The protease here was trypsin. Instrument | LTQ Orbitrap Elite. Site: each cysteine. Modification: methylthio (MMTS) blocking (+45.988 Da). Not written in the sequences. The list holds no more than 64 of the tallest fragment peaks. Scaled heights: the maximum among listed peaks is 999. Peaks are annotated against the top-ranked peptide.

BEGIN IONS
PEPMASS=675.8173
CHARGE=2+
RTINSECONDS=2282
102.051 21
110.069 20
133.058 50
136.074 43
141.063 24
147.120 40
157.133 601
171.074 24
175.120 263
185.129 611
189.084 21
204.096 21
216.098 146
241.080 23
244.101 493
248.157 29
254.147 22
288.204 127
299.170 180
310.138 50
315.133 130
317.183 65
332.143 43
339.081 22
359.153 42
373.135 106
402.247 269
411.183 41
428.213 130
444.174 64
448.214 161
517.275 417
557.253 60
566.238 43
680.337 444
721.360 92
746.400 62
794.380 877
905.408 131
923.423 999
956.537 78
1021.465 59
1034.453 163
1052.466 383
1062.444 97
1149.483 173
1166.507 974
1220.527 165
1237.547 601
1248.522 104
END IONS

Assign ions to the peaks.
175.120 (y1), 288.204 (y2), 402.247 (y3), 517.275 (y4), 680.337 (y5), 794.380 (y6), 923.423 (y7), 1052.466 (y8), 1166.507 (y9), 1237.547 (y10), 185.129 (b2), 299.170 (b3), 428.213 (b4), 557.253 (b5), 905.408 (y7-H2O), 1034.453 (y8-H2O), 1149.483 (y9-NH3), 1220.527 (y10-NH3), 157.133 (a2), 315.133 (int ANQ[Deamidated]), 373.135 (int NQ[Deamidated]E), 444.174 (int ANQ[Deamidated]E), 136.074 (imm Y)

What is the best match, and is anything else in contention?
IANQ[Deamidated]ENYDNIR, 0.99